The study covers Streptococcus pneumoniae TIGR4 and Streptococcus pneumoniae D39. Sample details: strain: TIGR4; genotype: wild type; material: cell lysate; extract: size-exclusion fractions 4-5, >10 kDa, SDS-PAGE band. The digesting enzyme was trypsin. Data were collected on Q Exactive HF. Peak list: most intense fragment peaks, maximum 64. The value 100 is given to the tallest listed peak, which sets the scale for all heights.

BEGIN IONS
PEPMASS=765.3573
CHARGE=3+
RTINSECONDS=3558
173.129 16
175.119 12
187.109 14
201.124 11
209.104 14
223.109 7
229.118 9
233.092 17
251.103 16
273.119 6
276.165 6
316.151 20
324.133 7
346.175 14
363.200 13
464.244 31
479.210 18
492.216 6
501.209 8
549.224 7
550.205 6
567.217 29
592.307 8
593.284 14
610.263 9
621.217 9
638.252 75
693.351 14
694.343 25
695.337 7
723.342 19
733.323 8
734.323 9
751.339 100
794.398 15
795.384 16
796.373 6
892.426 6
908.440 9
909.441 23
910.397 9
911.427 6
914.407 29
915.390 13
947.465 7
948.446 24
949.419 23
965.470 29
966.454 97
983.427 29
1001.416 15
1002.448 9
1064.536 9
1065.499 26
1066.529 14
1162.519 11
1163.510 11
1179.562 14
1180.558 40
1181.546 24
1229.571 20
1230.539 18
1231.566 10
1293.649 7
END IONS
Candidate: HADQDAIYSIDVGDTTQTSTR
Match confidence: high, 99%
Elemental formula: C94H148N28O39
Theoretical neutral mass: 2293.0458 Da
Mass error: +1.8 ppm
Intensity explained: 72%
Bond coverage: 18 of 20
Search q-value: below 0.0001
Protein's organism: Streptococcus pneumoniae
Neutral mass: 2293.050 Da
Labelled peaks: {"y1": 175.119, "y2": 276.165, "y3": 363.200, "y4": 464.244, "y5": 592.307, "y6": 693.351, "y7": 794.398, "y8": 909.441, "y9": 966.454, "y10": 1065.499, "y11": 1180.558, "y12": 1293.649, "b2": 209.104, "b3": 324.133, "b5": 567.217, "b6": 638.252, "b7": 751.339, "b8": 914.407, "b9": 1001.416, "y3-NH3": 346.175, "y9-H2O": 948.446, "y9-NH3": 949.419, "y11-H2O": 1162.519, "y11-NH3": 1163.510, "b6-NH3": 621.217, "b7-H2O": 733.323, "b7-NH3": 734.323, "b9-H2O": 983.427, "b9-H2O²⁺": 492.216, "a6": 610.263, "a7": 723.342, "SI-CO internal": 173.129, "SI internal": 201.124, "YS-CO internal": 223.109, "ID internal": 229.118, "YS-H2O internal": 233.092, "YS internal": 251.103, "SID internal": 316.151}